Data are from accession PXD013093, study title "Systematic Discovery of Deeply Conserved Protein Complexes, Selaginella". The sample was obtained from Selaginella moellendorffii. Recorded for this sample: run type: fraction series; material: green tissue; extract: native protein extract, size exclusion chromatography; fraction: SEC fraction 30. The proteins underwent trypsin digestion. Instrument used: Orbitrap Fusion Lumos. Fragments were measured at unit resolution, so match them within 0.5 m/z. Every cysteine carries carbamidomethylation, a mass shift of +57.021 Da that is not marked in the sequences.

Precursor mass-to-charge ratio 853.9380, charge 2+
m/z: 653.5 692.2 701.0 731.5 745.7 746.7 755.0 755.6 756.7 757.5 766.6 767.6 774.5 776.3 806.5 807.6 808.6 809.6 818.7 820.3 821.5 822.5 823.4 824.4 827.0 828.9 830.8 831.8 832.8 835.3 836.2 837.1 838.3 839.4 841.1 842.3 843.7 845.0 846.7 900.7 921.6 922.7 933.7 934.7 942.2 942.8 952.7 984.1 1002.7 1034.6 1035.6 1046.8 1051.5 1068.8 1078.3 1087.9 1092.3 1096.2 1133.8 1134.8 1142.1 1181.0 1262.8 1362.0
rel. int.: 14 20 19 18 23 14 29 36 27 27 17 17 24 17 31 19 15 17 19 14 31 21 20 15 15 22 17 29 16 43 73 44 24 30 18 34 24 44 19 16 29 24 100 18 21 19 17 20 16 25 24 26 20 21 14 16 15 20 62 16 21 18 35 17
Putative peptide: VVM(+15.99)VESISDWDGILK (high)
Chemical formula: C76H123N17O25S; Calculated monoisotopic mass: 1705.8597 Da; Explained intensity: 25%; Source protein: Thioredoxin domain-containing protein (SELMODRAFT_438048, D8QT25); Location: 5-19; Organism: Selaginella moellendorffii; Precursor neutral mass: 1705.861 Da; Residues whose order the peaks leave open: V1-M3, W10-K15
Peak assignments:
731.5	y6
774.5	b7
843.7	b8-H2O
845.0	precursor-H2O++
846.7	y7
933.7	y8
934.7	y8 iso1
1046.8	y9
1133.8	y10
1134.8	y10 iso1
1262.8	y11
1362.0	y12